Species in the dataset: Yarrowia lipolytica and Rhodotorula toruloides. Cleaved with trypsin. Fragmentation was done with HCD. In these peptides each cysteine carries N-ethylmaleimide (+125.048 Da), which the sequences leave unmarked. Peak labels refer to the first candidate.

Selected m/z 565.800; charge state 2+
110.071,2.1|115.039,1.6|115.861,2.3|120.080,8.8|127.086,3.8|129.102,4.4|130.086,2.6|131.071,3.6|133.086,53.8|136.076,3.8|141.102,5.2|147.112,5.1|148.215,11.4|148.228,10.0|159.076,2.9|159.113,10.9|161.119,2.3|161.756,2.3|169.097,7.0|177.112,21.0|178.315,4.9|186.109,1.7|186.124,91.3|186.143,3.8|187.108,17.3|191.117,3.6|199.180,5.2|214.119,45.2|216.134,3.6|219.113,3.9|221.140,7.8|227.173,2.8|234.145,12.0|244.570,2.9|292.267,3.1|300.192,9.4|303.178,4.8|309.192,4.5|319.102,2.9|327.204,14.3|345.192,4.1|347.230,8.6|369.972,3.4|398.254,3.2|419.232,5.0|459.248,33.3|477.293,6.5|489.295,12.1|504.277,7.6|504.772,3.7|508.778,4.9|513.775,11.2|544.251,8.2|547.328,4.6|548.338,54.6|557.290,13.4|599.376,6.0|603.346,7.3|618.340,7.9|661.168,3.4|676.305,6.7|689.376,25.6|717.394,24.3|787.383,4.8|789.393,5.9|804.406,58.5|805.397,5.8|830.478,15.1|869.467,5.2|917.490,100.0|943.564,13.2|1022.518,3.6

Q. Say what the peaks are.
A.
  147.112 y1 +K
  489.295 y3 +WR
  618.340 y4 +E
  689.376 y5 +A
  345.192 y5^2
  804.406 y6 +D
  917.490 y7 +L
  459.248 y7^2
  508.778 y8^2 +V
  214.119 b2 +NV
  327.204 b3 +L
  129.102 y1-H2O
  130.086 y1-NH3
  787.383 y6-NH3
  309.192 b3-H2O
  186.124 a2
  557.290 parent-NH3^2

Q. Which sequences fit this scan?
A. NVLDAEWRK [near certain, 99%]